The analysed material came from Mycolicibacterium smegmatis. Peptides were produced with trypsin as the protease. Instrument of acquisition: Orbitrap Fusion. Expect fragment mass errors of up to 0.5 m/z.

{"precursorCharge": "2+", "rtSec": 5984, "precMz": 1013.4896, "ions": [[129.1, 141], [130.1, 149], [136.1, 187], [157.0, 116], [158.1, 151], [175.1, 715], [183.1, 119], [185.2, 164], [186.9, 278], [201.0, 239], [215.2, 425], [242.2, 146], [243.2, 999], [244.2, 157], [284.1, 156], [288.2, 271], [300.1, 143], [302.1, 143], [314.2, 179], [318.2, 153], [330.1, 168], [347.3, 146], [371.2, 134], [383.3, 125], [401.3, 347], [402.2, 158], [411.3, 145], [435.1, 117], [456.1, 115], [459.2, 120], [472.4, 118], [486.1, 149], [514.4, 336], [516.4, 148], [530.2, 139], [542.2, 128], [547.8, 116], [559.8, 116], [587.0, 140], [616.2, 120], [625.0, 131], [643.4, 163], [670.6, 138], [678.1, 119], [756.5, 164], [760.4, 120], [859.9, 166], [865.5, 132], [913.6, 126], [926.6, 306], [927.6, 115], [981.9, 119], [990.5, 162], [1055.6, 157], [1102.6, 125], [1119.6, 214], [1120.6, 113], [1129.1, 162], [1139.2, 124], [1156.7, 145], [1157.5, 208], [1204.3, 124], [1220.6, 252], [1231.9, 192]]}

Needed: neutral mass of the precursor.
Multiplying (m/z − 1.00728) by 2 gives a neutral mass of 2024.965 Da.

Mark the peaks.
175.1 [y1 +R], 288.2 [y2 +L], 401.3 [y3 +L], 514.4 [y4 +L], 643.4 [y5 +E], 756.5 [y6 +L], 990.5 [y8 +SM[Oxidation]], 1119.6 [y9 +E], 1220.6 [y10 +T], 243.2 [b2 +LE], 157.0 [y1-H2O], 158.1 [y1-NH3], 383.3 [y3-H2O], 1102.6 [y9-NH3], 411.3 [b4-H2O], 215.2 [a2], 314.2 [a3], 1120.6 [y9 iso1]

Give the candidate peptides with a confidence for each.
#1 LEVSDDM[Oxidation]TESM[Oxidation]LELLLR 99%

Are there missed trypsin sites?
No, none.

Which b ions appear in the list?
b2.